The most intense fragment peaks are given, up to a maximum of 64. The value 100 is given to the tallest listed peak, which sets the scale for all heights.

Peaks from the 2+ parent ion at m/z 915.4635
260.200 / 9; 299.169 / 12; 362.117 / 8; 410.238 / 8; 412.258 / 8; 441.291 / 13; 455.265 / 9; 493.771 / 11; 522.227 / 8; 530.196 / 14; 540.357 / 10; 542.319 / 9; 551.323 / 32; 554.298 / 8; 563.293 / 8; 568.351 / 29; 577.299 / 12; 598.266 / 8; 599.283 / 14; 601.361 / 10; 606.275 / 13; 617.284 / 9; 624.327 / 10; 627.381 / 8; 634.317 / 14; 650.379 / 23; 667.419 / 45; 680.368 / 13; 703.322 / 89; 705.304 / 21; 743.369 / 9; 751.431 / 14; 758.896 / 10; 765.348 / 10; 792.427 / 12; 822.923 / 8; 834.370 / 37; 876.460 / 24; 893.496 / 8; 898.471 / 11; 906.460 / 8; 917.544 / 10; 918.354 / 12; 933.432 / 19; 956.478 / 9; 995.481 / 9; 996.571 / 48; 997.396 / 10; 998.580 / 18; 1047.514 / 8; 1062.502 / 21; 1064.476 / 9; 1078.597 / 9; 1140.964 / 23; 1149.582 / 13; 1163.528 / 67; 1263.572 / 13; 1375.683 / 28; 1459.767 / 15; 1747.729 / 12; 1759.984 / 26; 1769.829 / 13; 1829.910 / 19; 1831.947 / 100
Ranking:
1. ANIGVLVTEVMPNGMER (prob. 99%)
Mods: none
Monoisotopic mass: 1828.9175 Da
Share of listed intensity explained: 43%
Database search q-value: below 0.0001
From protein: Caldesmon (SAMN05444388_102150, A0A1M5IMA4)
Location: 317-333
Precursor neutral mass: 1828.912 Da
Identified fragments: 299.17 (b3); 455.27 (b5); 540.36 (a6); 551.32 (b6-NH3); 568.35 (b6); 606.28 (y5); 650.38 (b7-NH3); 667.42 (b7); 703.32 (y6); 751.43 (b8-NH3); 822.92 (y15²⁺); 834.37 (y7); 906.46 (parent-H2O²⁺); 933.43 (y8); 996.57 (b10); 1163.53 (y10); 1375.68 (y12)

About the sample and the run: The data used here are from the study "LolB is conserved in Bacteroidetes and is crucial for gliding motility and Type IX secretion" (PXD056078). Material from Flavobacterium johnsoniae was analysed. Proteins were subjected to digestion with trypsin. Acquisition instrument: timsTOF Pro.